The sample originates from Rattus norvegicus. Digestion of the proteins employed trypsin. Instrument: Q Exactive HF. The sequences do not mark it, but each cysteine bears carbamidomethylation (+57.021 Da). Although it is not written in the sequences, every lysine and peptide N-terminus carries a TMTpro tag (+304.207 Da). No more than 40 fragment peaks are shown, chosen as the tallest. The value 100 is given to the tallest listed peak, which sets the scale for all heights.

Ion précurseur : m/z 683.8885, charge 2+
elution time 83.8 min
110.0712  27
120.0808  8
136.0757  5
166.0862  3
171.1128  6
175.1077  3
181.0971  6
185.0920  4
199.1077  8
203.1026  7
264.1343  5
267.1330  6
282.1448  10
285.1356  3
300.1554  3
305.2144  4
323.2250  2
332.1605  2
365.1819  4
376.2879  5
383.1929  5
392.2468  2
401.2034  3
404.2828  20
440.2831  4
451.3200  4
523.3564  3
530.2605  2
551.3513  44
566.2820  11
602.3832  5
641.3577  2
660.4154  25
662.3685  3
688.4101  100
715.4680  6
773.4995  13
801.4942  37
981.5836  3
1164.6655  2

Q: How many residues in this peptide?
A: The peptide is 9 residues long.

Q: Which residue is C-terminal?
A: That is phenylalanine (F).

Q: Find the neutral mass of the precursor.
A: The m/z less the proton mass (1.00728), all multiplied by 2, is 1365.762 Da.

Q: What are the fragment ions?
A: 166.0862 = y1, 267.1330 = y2, 566.2820 = y5, 404.2828 = b1, 551.3513 = b2, 688.4101 = b3, 801.4942 = b4, 392.2468 = b4-H2O^2, 981.5836 = b6-H2O, 376.2879 = a1, 523.3564 = a2, 660.4154 = a3, 773.4995 = a4, 171.1128 = int(PT-CO), 175.1077 = int(TT-CO), 181.0971 = int(PT-H2O), 185.0920 = int(TT-H2O), 199.1077 = int(PT), 203.1026 = int(TT), 282.1448 = int(PTT-H2O), 285.1356 = int(FH), 300.1554 = int(PTT), 401.2034 = int(PTTT), 110.0712 = immonium H, 120.0808 = immonium F, 305.2144 = intact tag

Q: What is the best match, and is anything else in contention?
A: VFHLPTTTF - 99%

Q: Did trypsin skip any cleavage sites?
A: Missed sites: 0.